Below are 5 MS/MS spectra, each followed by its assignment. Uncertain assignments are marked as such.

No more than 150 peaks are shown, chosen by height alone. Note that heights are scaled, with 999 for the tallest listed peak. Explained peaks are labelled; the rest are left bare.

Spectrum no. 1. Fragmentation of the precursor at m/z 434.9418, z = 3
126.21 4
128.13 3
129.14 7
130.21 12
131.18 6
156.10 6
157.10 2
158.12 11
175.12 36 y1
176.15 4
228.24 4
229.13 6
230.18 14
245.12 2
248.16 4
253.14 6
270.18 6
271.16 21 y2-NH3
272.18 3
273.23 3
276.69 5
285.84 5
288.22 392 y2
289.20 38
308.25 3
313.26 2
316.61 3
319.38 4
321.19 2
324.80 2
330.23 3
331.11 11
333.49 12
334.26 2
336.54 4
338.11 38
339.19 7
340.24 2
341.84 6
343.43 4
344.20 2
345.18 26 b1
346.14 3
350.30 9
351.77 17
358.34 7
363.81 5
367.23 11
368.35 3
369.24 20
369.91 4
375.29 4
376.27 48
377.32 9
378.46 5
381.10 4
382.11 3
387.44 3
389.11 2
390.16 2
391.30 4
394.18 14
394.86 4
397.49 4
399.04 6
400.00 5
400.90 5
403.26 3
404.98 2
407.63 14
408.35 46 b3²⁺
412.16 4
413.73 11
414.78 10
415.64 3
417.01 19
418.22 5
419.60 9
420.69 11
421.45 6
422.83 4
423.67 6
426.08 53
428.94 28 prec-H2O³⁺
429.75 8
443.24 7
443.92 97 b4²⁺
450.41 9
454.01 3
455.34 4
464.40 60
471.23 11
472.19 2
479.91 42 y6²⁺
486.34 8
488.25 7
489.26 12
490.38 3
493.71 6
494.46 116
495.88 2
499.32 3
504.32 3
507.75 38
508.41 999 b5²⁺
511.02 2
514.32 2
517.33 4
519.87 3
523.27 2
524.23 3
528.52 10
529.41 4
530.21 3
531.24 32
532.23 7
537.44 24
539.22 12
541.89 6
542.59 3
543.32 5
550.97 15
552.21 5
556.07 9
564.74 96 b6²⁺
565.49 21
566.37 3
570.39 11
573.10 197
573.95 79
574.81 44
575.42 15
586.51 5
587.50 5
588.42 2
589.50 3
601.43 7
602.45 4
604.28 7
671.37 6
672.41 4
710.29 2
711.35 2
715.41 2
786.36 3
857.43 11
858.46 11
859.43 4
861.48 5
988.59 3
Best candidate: (tmt)-DK(tmt)LAELR
Match probability: 90%
Calculated mass: 1301.8073 Da
Error: -2.8 ppm
Cleavages seen: 5 of 6
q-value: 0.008
Measured neutral mass: 1301.804 Da

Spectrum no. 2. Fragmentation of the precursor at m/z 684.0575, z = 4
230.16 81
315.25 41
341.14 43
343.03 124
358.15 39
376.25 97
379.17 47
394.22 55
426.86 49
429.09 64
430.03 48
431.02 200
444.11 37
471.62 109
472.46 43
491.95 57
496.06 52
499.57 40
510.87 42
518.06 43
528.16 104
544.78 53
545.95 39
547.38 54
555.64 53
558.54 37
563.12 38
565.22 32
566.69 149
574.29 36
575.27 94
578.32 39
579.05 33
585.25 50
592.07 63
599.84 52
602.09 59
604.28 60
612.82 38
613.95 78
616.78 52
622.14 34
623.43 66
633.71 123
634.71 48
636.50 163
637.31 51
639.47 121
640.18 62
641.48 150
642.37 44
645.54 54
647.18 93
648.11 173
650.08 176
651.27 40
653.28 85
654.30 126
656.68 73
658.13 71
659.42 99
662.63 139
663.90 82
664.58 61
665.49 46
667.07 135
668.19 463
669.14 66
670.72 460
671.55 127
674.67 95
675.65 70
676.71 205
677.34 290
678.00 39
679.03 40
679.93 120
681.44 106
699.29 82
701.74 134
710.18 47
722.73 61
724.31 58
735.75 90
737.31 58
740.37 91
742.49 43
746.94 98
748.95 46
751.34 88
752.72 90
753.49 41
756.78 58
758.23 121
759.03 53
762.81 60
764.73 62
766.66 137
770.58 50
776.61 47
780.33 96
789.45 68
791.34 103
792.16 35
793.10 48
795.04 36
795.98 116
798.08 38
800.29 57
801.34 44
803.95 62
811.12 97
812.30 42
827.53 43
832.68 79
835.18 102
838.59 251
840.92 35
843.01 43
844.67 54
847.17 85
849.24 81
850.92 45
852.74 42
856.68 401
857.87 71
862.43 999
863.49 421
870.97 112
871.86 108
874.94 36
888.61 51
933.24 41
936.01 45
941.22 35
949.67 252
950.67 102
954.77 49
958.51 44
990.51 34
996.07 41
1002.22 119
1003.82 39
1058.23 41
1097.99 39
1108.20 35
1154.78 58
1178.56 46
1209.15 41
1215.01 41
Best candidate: unidentified
Measured neutral mass: 2732.201 Da

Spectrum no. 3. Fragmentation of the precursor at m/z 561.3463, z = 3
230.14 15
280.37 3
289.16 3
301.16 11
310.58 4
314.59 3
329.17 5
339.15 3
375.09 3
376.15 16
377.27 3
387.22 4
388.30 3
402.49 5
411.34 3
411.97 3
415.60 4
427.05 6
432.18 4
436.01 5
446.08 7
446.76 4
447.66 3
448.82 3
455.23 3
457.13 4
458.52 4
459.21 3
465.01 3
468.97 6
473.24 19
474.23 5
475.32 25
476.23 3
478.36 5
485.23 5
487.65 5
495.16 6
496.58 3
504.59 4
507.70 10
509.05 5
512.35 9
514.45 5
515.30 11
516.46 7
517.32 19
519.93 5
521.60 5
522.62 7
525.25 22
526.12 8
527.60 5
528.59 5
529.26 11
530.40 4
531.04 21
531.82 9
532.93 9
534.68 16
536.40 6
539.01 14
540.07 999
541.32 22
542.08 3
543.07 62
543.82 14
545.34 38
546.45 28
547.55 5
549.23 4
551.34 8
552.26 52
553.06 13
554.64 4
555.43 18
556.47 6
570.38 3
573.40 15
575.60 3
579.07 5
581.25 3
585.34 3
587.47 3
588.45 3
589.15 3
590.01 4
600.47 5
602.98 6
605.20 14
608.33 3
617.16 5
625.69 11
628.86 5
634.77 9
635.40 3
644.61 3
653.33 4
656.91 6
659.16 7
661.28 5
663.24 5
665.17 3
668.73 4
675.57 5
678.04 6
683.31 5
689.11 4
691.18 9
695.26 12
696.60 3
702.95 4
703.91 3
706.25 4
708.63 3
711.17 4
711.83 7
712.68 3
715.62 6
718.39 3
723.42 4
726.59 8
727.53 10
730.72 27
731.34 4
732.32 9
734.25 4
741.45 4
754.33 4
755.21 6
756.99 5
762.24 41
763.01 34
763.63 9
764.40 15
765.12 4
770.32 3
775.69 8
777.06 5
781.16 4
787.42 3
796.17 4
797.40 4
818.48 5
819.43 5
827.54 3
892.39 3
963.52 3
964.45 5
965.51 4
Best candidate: unknown
Measured neutral mass: 1681.017 Da

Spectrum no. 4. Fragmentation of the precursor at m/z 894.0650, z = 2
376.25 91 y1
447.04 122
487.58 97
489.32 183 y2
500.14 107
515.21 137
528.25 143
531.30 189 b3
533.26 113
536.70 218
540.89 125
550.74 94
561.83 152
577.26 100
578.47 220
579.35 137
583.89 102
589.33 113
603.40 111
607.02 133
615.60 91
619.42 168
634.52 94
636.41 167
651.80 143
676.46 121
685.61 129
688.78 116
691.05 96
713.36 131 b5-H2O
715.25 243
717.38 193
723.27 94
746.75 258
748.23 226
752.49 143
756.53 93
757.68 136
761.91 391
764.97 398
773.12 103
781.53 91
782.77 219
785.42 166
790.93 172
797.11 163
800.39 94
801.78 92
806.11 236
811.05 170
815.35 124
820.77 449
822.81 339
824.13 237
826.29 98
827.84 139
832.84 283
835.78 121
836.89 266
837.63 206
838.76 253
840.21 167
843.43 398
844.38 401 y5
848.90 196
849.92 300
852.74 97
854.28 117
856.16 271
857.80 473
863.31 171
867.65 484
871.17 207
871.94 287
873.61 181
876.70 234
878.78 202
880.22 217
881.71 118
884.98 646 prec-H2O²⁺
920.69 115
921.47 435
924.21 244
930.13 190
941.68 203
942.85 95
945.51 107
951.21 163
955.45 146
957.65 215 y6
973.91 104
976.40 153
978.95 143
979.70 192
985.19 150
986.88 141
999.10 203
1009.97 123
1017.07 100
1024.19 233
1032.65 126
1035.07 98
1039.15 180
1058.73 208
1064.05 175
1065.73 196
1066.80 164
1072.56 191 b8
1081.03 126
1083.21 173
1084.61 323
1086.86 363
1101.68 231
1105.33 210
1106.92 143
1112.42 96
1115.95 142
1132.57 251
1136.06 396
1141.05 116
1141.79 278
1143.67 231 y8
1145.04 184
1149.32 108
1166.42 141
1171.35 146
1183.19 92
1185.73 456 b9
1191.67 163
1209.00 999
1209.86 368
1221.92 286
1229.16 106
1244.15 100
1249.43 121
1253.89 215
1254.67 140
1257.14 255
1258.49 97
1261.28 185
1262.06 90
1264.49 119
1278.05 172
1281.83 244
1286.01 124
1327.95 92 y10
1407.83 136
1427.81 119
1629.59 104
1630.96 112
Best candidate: (tmt)-TEALSVIELLLK(tmt)
Match probability: 35%
Competing matches: something else, probability 65%
Measured neutral mass: 1786.115 Da

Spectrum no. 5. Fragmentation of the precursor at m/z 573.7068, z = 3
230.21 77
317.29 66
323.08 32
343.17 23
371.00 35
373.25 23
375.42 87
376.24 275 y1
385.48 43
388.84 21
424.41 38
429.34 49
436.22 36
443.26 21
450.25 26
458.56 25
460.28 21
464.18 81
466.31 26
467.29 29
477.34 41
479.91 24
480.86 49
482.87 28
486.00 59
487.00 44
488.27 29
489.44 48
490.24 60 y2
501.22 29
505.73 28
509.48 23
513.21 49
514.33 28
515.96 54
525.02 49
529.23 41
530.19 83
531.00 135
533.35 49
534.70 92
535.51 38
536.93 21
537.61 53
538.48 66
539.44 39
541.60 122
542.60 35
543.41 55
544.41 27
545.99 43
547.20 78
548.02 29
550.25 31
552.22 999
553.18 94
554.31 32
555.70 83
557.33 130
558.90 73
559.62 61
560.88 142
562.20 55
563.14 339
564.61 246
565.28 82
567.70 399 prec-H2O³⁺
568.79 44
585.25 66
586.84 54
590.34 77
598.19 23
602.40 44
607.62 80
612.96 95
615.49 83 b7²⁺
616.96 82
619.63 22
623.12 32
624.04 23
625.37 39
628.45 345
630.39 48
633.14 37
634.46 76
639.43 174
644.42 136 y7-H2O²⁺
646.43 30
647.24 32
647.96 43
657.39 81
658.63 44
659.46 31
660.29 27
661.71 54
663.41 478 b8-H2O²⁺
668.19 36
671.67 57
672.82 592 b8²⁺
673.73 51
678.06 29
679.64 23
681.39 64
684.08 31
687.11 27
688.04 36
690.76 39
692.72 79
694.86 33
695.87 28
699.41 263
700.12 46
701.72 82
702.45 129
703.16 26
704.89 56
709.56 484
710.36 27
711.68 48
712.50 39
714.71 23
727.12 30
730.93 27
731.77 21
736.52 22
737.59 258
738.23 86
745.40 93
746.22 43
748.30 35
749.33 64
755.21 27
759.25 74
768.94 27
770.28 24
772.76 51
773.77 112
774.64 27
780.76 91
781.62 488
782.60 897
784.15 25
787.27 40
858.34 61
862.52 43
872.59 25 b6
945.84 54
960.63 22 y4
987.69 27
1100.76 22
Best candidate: (tmt)-AIFPTLK(tmt)NK(tmt)
Match probability: 45%
Competing matches: something else, probability 55%
Measured neutral mass: 1718.099 Da

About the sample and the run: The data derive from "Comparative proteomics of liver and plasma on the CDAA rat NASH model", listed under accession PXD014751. Species sampled: Rattus norvegicus. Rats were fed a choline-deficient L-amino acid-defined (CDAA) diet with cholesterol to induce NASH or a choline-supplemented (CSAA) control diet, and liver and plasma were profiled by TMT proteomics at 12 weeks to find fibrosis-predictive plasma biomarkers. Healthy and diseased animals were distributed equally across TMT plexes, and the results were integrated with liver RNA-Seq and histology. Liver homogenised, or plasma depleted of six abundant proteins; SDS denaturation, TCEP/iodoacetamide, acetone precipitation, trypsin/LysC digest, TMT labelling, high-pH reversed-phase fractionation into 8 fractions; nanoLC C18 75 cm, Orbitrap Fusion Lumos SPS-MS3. Conditions of this sample: strain: Han Wistar (RjHan:WI); time: 12 weeks on diet; diet: CDAA and CSAA animals mixed in one TMT plex. Proteins were cut into peptides with trypsin. How were the spectra acquired? On Orbitrap Fusion Lumos, using CID. The fragment scans are low resolution (about ±0.5 m/z).